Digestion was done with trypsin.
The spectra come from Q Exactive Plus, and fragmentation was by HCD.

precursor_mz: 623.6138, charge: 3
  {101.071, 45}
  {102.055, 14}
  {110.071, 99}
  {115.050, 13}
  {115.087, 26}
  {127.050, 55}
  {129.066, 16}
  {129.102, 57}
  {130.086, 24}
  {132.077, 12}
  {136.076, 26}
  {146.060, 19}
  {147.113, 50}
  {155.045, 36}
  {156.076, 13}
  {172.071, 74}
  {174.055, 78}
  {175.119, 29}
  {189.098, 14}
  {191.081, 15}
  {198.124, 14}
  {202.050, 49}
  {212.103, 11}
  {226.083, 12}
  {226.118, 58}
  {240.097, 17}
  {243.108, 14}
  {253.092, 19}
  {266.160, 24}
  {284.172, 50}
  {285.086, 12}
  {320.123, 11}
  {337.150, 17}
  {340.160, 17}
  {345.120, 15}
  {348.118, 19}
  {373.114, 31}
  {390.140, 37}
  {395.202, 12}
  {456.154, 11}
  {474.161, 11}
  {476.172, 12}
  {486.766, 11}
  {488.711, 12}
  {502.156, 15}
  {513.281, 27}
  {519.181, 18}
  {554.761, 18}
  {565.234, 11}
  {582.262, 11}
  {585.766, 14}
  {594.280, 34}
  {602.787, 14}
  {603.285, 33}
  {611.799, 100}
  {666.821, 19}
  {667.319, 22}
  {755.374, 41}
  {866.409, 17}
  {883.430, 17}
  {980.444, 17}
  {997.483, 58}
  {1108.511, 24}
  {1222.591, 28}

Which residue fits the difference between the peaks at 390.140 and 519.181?
Delta = 129.041; match: glutamate (E) (residue mass 129.043).

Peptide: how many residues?
A total of 15 residues.

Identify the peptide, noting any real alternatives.
GNW[Dioxidation]EQPQNQNQTQHK 90%

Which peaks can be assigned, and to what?
101.07 immonium Q
102.06 immonium E
110.07 immonium H
129.10 y1-18
130.09 y1-17
147.11 y1
155.05 b2-17
172.07 b2
198.12 int QP-28
226.12 int QP
243.11 int QN
266.16 y2-18
284.17 y2
320.12 int W[Dioxidation]E-28
340.16 int PQN
348.12 int W[Dioxidation]E
373.11 b3-17
390.14 b3
395.20 y3-17
502.16 b4-17
513.28 y4
519.18 b4
554.76 y9-17^2
582.26 int PQNQN
602.79 y10-18^2
603.29 y10-17^2
611.80 y10^2
666.82 y11-18^2
667.32 y11-17^2
755.37 y6
866.41 y7-17
883.43 y7
980.44 y8-17
997.48 y8
1108.51 y9-17
1222.59 y10